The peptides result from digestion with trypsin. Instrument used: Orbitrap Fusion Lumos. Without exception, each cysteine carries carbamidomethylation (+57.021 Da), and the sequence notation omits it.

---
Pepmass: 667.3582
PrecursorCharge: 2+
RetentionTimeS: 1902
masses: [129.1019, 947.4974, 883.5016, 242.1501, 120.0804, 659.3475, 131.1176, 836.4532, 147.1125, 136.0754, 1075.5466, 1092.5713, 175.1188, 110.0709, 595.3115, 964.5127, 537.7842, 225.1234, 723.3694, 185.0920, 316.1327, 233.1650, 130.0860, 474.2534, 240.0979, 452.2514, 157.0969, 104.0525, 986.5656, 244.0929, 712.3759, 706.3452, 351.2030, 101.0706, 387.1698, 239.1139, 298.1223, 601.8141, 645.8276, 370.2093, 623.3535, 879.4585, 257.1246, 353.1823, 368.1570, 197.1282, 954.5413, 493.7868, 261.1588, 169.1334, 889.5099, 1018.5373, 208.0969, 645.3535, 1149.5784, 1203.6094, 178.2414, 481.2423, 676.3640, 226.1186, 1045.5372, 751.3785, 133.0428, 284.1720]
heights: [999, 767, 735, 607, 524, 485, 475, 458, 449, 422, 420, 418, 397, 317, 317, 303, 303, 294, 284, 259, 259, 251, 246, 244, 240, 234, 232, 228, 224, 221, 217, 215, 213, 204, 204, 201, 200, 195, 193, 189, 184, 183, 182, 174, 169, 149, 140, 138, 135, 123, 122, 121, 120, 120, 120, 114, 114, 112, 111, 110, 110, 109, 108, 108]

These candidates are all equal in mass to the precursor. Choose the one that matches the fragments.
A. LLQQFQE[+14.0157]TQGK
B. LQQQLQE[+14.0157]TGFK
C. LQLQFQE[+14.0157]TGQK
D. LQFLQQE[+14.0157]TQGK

Choose B, LQQQLQE[+14.0157]TGFK.

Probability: 90%
Ions assigned:
129.1019,y1-H2O
242.1501,b2
120.0804,immonium F
836.4532,y7
147.1125,y1
1075.5466,y9-NH3
1092.5713,y9
595.3115,y5
964.5127,y8
537.7842,y9-H2O^2
225.1234,b2-NH3
723.3694,y6
130.0860,y1-NH3
452.2514,y4
706.3452,y6-NH3
351.2030,y3
101.0706,immonium Q
601.8141,y10-H2O^2
370.2093,b3
257.1246,int(QQ)
353.1823,b3-NH3
1203.6094,y10-NH3
481.2423,b4-NH3